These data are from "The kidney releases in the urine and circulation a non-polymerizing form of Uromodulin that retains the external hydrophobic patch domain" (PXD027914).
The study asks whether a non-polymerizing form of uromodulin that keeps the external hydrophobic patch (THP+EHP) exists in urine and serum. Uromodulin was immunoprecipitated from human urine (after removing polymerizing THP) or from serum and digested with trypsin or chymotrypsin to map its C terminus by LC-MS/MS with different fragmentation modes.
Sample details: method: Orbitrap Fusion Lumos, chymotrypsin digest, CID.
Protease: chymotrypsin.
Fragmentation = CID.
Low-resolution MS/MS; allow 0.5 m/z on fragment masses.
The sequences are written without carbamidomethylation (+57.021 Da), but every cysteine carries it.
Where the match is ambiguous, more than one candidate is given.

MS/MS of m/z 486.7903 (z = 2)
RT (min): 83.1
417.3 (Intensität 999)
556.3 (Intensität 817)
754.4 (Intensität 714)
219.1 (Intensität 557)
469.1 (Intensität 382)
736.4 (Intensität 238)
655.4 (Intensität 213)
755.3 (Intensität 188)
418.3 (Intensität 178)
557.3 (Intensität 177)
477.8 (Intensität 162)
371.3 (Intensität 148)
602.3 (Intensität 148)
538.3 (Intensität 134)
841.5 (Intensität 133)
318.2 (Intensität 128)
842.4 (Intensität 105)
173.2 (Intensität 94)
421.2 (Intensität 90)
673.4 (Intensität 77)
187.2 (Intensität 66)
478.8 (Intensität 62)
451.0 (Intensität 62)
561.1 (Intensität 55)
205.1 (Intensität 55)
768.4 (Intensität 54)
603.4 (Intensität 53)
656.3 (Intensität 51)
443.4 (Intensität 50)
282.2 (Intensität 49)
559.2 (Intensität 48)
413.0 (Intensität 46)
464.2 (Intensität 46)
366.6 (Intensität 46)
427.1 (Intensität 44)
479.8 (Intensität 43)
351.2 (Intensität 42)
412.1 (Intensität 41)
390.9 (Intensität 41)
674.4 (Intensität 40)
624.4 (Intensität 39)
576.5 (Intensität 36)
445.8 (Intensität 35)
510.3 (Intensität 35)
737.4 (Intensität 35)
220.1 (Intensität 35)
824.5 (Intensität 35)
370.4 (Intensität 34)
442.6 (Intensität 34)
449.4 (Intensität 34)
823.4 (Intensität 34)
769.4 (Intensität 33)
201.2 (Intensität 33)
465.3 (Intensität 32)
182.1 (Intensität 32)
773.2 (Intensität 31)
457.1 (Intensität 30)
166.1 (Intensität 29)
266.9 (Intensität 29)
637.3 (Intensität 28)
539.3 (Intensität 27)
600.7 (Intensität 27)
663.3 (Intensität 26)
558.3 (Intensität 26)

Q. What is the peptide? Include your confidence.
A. VTVAGQVVSL (confidence 0.99)

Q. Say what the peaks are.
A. a2 173.2, y2 219.1, b3-H2O 282.2, y3 318.2, b4 371.3, y4 417.3, y4 iso1 418.3, prec-H2O²⁺ 477.8, b6-H2O 538.3, b6 556.3, b6 iso1 557.3, y6 602.3, y6 iso1 603.4, b7-H2O 637.3, b7 655.4, y7 673.4, y7 iso1 674.4, b8-H2O 736.4, b8 754.4, b8 iso1 755.3, b9-H2O 823.4, b9-NH3 824.5, b9 841.5

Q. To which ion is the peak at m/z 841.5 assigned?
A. The ion observed at m/z 841.5 is b9. It represents the first 9 residues (VTVAGQVVS), charge 1+.

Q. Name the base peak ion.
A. At m/z 417.3: y4, corresponding to the last 4 residues (VVSL), charge 1+.

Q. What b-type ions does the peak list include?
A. b4, b6, b7, b8 and b9.

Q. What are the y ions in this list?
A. y2, y3, y4, y6 and y7.